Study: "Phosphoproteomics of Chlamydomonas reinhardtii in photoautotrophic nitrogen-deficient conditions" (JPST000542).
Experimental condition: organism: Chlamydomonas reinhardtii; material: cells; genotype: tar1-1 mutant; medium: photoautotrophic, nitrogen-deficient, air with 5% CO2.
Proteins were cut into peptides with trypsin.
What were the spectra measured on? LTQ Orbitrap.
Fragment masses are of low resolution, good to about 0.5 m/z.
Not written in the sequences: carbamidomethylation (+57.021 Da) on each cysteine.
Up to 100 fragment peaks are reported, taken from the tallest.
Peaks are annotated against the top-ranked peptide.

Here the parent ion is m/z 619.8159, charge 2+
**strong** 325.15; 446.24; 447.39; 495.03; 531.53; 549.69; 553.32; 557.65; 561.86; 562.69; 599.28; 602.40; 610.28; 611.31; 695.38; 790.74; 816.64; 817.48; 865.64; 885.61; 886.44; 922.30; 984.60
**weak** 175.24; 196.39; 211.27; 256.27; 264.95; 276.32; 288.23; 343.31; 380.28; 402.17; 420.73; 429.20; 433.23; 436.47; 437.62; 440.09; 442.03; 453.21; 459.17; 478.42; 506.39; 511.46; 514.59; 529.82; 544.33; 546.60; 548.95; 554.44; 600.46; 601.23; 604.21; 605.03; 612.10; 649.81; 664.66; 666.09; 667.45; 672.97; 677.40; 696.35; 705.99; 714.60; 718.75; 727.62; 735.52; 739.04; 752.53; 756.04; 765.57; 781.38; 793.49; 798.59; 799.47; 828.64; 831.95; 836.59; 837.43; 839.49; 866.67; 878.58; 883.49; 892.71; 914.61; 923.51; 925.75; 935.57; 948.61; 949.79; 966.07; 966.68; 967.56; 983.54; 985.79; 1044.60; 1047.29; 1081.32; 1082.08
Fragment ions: 175.24 y1; 276.32 y2; 446.24 y4; 816.64 y7; 983.54 y8; 256.27 b2; 664.66 b5; 793.49 b6; 798.59 y7-H2O; 885.61 y8-H3PO4; 984.60 y9-H3PO4; 325.15 b3-H3PO4; 453.21 b4-H3PO4; 695.38 b6-H3PO4; 752.53 b7-H3PO4; 865.64 b8-H3PO4; 966.68 b9-H3PO4; 447.39 y4 M+1; 696.35 b6-H3PO4 M+1; 817.48 y7 M+1; 866.67 b8-H3PO4 M+1; 967.56 b9-H3PO4 M+1; 985.79 y9-H3PO4 M+1
Leading candidate: RVS(ph)QLEGLTR
Conf.: 0.99
Chemical formula: C48H88N17O19P | Calculated mass: 1237.6180 Da | Explained intensity: 29% | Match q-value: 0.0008 | Residues whose order the peaks leave open: R1-V2, Q4-L5, G7-L8